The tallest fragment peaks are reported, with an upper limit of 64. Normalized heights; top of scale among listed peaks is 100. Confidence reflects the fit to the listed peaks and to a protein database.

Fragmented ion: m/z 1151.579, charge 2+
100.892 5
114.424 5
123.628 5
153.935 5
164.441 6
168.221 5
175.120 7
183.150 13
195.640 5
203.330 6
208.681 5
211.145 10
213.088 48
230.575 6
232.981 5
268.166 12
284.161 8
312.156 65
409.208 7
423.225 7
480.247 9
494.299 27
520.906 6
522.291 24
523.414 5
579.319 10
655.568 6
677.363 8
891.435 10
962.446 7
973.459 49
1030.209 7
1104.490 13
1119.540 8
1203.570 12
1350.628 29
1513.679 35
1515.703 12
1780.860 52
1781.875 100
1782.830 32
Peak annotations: 175.120: y1; 183.150: a2; 211.145: b2; 268.166: VPA internal; 312.156: PDV internal; 409.208: PDVP internal; 423.225: b4; 480.247: PDVPA internal; 494.299: a5; 522.291: b5; 677.363: PAVYFV internal; 973.459: y8; 1104.490: y9; 1203.570: y10; 1350.628: y11; 1513.679: y12; 1780.860: y15; 1781.875: y15 iso1
Candidate: PIPDVPAVYFVMPTEENIDR
Match confidence: probable
Lower-ranked matches: none in contention
Theoretical neutral mass: 2301.1351 Da
Matched intensity: 69%
Cleavages seen: 9 of 19
Source protein: Sec1 family domain-containing protein 1 (SCFD1, Q8WVM8)
Protein's organism: Homo sapiens
Precursor neutral mass: 2301.143 Da
Residues the ladder does not order: P1-I2, P3-D4, P6-V8, P13-D19

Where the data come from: Sample origin: Homo sapiens. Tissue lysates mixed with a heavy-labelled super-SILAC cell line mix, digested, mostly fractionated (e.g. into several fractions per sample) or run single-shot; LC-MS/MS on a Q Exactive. Sample conditions: material: cell line. Fragmentation was carried out by HCD.